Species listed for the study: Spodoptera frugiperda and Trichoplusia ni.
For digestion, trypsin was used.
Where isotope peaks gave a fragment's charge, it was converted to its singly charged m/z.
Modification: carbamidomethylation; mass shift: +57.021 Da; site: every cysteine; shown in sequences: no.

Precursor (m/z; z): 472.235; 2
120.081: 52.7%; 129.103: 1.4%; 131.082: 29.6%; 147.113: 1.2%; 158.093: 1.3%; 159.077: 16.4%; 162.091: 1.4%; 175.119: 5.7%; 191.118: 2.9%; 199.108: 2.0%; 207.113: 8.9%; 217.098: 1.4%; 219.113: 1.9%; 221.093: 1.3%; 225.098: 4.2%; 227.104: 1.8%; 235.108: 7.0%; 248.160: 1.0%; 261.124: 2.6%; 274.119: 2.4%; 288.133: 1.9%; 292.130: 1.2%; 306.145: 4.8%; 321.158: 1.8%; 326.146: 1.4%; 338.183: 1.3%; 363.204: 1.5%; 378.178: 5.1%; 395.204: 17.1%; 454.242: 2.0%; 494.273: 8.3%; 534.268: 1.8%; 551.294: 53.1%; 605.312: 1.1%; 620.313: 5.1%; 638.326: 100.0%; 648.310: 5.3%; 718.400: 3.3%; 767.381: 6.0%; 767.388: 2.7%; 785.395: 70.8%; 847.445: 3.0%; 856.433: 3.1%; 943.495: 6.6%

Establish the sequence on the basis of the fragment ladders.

Neutral mass 942.455 Da (precursor m/z 472.235, 2+).

y series, C-terminal end first, starting from the mass of water plus a proton (19.018):
y1 175.119: +156.101 = R
y2 338.183: +163.064 = Y
y3 395.204: +57.021 = G
y4 494.273: +99.069 = V
y5 551.294: +57.021 = G
y6 638.326: +87.032 = S
y7 785.395: +147.069 = F
y8 856.433: +71.038 = A
What remains between the final y ion and the whole peptide (MH+)? 87.03 = S

Reading the b ions from the N-terminus, with a proton (1.007) as the start:
b2 159.077: +158.070 = maybe A + S, or G + T; order not shown
b3 306.145: +147.068 = F

The spectrum is assigned to SAFSGVGYR, calculated mass 942.456 Da.

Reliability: high, 99%
Fragment ions: 175.12 = y1, 338.18 = y2, 395.20 = y3, 494.27 = y4, 551.29 = y5, 638.33 = y6, 785.40 = y7, 856.43 = y8, 159.08 = b2, 306.15 = b3, 158.09 = y1-NH3, 321.16 = y2-NH3, 378.18 = y3-NH3, 534.27 = y5-NH3, 620.31 = y6-H2O, 767.38 = y7-H2O, 288.13 = b3-H2O, 131.08 = a2, 191.12 = int AF-CO, 207.11 = int FS-CO, 217.10 = int FS-H2O, 219.11 = int AF, 221.09 = int GY, 235.11 = int FS, 274.12 = int FSG-H2O, 292.13 = int FSG, 120.08 = immonium F